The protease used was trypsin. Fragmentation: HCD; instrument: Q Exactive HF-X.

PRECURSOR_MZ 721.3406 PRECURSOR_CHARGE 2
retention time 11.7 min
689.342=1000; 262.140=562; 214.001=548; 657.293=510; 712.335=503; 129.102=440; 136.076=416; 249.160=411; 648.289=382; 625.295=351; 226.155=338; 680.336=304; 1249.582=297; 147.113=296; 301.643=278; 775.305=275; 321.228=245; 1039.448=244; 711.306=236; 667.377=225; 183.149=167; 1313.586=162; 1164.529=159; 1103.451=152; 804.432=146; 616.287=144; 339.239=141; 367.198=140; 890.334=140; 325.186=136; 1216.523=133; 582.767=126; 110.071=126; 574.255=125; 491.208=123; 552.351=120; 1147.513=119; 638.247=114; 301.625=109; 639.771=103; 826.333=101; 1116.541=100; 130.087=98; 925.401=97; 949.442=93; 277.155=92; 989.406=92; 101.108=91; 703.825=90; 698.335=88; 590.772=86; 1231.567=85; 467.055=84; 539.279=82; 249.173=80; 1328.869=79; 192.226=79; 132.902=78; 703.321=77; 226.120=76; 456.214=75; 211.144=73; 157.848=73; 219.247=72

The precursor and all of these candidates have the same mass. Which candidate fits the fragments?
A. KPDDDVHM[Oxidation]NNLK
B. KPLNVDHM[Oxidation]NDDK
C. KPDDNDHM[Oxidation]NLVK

Candidate B. In terms of matched b and y ions, the counts are 7 for A, 18 for B and 7 for C.

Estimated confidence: 99%
Fragment ions: 101.11 a1; 110.07 imm(H); 129.10 y1-H2O; 130.09 y1-NH3; 147.11 y1; 183.15 internal-PL-CO; 211.14 internal-PL; 226.16 b2; 262.14 y2; 321.23 b3-H2O; 325.19 b6-H2O++; 339.24 b3; 491.21 y4; 539.28 internal-PLNVD; 552.35 b5; 590.77 b10++; 625.30 y11-CH4SO++; 638.25 y5; 639.77 b11-NH3++; 648.29 b11++; 657.29 y11++; 667.38 b6; 689.34 p-CH4SO++; 711.31 y6-CH4SO; 712.34 p-H2O++; 775.31 y6; 804.43 b7; 826.33 y7-CH4SO; 890.33 y7; 925.40 y8-CH4SO; 989.41 y8; 1039.45 y9-CH4SO; 1103.45 y9; 1116.54 b10-CH4SO; 1216.52 y10; 1231.57 b11-CH4SO; 1249.58 y11-CH4SO; 1313.59 y11